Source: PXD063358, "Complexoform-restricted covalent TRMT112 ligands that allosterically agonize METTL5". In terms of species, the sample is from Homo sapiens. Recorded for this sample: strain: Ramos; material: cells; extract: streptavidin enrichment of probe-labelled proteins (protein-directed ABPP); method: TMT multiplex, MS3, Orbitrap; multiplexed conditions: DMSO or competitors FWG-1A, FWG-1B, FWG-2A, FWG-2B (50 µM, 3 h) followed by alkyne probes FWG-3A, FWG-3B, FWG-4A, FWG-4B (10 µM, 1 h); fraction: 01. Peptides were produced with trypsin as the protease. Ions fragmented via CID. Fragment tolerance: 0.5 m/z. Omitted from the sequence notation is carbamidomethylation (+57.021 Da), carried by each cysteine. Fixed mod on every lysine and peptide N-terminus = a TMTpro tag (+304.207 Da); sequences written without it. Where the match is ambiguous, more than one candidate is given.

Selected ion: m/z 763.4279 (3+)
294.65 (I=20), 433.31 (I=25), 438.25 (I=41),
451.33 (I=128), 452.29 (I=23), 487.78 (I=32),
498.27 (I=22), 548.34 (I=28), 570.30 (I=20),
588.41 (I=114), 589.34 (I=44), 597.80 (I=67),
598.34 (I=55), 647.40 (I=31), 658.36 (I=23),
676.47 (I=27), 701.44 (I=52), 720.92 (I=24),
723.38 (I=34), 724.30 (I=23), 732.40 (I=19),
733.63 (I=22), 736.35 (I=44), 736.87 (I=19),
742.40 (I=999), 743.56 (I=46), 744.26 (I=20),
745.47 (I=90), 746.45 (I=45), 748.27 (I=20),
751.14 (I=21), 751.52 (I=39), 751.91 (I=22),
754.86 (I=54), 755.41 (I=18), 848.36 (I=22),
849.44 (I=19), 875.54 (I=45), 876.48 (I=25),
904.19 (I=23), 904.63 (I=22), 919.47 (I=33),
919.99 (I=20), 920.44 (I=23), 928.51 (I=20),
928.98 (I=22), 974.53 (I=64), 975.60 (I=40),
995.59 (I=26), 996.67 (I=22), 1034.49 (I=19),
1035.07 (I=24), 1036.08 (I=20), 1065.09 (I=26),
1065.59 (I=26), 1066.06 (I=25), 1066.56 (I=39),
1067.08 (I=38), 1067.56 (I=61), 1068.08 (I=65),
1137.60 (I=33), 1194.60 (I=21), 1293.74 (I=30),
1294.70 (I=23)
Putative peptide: QASGNIVYGVFM[Oxidation]LHK [99%]
Molecular formula: C92[13C]14H168N22[15N]4O27S
Mass error: -1.1 ppm
Share of listed intensity explained: 31%
Backbone bonds with an ion: 9 of 14
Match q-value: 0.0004
From protein: Gamma-interferon-inducible protein 16 (IFI16, Q16666)
Taxon: Homo sapiens
Fragment assignments: 451.33 [y1], 452.29 [y1 M+1], 487.78 [b7²⁺], 498.27 [y5²⁺], 588.41 [y2], 589.34 [y2 M+1], 597.80 [b9²⁺], 647.40 [b10²⁺], 701.44 [y3], 720.92 [b11²⁺], 745.47 [b5-NH3], 746.45 [b5-NH3 M+1], 875.54 [b6], 876.48 [b6 M+1], 974.53 [b7], 975.60 [b7 M+1], 995.59 [y5], 1137.60 [b8], 1194.60 [b9], 1293.74 [b10], 1294.70 [b10 M+1]